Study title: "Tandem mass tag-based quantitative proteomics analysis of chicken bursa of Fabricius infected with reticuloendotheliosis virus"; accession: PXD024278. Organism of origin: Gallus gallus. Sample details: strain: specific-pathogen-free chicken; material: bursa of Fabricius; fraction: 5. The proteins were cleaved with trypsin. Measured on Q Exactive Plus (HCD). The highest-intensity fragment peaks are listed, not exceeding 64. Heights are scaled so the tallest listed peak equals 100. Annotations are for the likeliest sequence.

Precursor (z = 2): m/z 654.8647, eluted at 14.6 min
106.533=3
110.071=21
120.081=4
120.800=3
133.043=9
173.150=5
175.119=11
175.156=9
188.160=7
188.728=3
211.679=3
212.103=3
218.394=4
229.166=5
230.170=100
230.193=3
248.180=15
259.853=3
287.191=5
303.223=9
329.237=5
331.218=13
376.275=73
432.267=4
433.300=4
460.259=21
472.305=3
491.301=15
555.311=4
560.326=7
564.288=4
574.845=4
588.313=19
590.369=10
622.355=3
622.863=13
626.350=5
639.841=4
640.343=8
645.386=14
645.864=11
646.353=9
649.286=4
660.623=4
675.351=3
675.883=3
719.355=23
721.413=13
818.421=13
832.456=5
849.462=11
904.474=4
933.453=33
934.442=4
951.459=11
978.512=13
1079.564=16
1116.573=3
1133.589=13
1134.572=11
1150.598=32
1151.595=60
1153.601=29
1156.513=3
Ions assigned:
230.170 → whole tag
303.223 → a1
331.218 → b1
376.275 → y1
432.267 → a2
460.259 → b2
491.301 → y2
560.326 → a3
588.313 → b3
590.369 → y3
645.864 → parent-H2O(2+)
646.353 → parent-NH3(2+)
719.355 → b4
721.413 → y4
818.421 → b5
849.462 → y5
933.453 → b6
978.512 → y6
Putative IDs:
* [TMT6plex]-TEQMVDK[TMT6plex] (prob. 0.99)
Chemical formula: C50[13C]8H99N11[15N]2O18S | Calculated monoisotopic mass: 1307.7161 Da | Precursor mass error: -0.9 ppm | Observed mass: 1307.715 Da